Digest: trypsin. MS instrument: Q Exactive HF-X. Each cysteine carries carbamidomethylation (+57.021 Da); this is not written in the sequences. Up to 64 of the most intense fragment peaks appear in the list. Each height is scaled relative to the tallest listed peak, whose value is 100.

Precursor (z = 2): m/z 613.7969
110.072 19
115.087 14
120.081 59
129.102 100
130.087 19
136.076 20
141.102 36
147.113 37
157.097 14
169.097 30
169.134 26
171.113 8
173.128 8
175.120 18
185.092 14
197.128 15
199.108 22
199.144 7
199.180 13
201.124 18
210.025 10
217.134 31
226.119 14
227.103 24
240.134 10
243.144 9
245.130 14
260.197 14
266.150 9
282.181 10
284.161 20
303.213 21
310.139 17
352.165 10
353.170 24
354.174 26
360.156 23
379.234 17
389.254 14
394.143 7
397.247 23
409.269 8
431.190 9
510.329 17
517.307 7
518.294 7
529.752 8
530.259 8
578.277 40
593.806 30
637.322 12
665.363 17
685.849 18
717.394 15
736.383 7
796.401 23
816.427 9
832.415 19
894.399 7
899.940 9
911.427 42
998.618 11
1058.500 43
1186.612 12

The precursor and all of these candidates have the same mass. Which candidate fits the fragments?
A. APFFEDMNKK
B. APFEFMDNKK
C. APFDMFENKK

Answer: C
Matched b and y ions per candidate: 7 for A, 7 for B and 11 for C.

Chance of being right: 99%
Matched peaks: 120.081 (F immonium) | 129.102 (y(1)-H2O) | 130.087 (y(1)-NH3) | 141.102 (a(2)) | 147.113 (y(1)) | 169.097 (b(2)) | 360.156 (int. PFD) | 389.254 (y(3)) | 394.143 (int. FDM) | 431.190 (b(4)) | 518.294 (y(4)) | 529.752 (y(8)^2+) | 578.277 (y(9)^2+) | 665.363 (y(5)) | 796.401 (y(6)) | 894.399 (y(7)-NH3) | 911.427 (y(7)) | 1058.500 (y(8))